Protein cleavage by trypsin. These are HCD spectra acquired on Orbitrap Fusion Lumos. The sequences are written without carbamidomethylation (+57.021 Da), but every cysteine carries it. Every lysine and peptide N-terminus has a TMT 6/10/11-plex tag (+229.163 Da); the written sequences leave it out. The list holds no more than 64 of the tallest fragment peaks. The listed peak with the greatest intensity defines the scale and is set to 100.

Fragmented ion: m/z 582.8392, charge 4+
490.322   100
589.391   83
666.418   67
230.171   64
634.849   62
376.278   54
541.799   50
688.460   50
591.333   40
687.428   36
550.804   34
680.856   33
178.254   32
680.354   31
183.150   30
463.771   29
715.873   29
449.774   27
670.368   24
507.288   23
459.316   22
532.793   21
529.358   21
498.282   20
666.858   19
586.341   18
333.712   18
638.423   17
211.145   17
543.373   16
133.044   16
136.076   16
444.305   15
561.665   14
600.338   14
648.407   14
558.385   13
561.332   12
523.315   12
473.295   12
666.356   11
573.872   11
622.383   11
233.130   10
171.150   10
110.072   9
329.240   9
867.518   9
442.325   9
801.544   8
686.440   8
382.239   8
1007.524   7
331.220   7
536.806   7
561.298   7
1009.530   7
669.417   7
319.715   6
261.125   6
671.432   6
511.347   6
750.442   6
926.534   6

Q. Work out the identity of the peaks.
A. 110.072 -> Imm-H | 133.044 -> Imm-C(cam) | 136.076 -> Imm-Y | 183.150 -> int PI-CO | 211.145 -> int PI | 230.171 -> tag ion | 233.130 -> int PY-CO | 261.125 -> int PY | 329.240 -> b1 | 333.712 -> b4++ | 376.278 -> y1 | 382.239 -> b5++ | 442.325 -> b2 | 463.771 -> b6++ | 473.295 -> y2-NH3 | 490.322 -> y2 | 498.282 -> b7-H2O++ | 507.288 -> b7++ | 511.347 -> b3-H2O | 529.358 -> b3 | 541.799 -> b8-H2O++ | 550.804 -> b8++ | 589.391 -> y3 | 591.333 -> b9-H2O++ | 600.338 -> b9++ | 638.423 -> a4 | 648.407 -> b4-H2O | 666.418 -> b4 | 671.432 -> y4-NH3 | 680.354 -> b10++ | 680.856 -> b10++ M+1 | 688.460 -> y4 | 715.873 -> b11++ | 801.544 -> y5 | 926.534 -> b6

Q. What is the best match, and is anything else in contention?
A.
  VISHPYSSVCAPIVVNK, probability 0.99

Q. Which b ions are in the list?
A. b1, b2, b3, b4, b5, b6, b7, b8, b9, b10 and b11.

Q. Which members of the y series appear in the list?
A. y1, y2, y3, y4 and y5.

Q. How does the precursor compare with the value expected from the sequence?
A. The error is +8.6 ppm relative to the theoretical m/z of 582.8342.